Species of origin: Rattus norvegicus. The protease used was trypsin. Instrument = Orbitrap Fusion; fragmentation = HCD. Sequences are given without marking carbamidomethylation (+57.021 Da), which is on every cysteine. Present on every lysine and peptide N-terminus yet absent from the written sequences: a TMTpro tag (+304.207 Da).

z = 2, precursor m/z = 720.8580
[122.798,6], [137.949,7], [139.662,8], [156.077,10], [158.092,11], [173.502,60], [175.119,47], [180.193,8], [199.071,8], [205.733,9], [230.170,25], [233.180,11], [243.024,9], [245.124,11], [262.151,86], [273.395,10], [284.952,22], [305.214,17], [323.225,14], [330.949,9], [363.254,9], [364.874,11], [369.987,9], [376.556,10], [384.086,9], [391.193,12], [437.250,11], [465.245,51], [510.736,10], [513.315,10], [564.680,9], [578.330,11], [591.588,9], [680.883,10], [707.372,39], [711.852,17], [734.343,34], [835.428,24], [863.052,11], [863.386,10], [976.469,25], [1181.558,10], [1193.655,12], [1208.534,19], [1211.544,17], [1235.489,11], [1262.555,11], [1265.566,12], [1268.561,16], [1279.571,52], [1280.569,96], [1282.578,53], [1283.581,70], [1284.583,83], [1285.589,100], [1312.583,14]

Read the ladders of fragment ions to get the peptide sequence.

Precursor: m/z 720.8580; charge: 2+; neutral mass: 1439.701 Da.

y series (read from the C-terminus; start 19.018, water plus a proton):
y1 175.119: +156.101 = R
y2 262.151: +87.032 = S
y3 391.193: +129.042 = E
y(n) 734.343: +343.150 = a stretch that the mass alone does not identify
y(n) 863.386: +129.043 = E
y(n) 976.469: +113.083 = L/I
Remaining mass between the last y ion and MH+: 464.24 = C(+57.02) with the terminal +304.21

b series, N-terminal residue first, counted from a proton (1.007):
b1 465.245: +464.238 = C(+57.02) with the terminal +304.21
b2 578.330: +113.085 = L/I
b3 707.372: +129.042 = E
b4 835.428: +128.056 = Q

Across the two ladders, b 835.428 to the complement of y 391.193: 215.09 = a gap consistent with N + T, or Q + S

Sequence with mass gaps: CLEQ(215.09 Da)ESR. I and L are not distinguished.

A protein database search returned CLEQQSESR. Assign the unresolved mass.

215.09 = QS (calculated 215.091)
The whole peptide comes to 1439.700 Da, against 1439.701 measured.

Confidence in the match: 0.99
Explained peaks:
y1-17 158.092
y1 175.119
y2-17 245.124
y2 262.151
whole tag 305.214
y3 391.193
a1 437.250
b1 465.245
b2 578.330
b3 707.372
precursor-18(2+) 711.852
y6 734.343
b4 835.428
y7 863.386
y8 976.469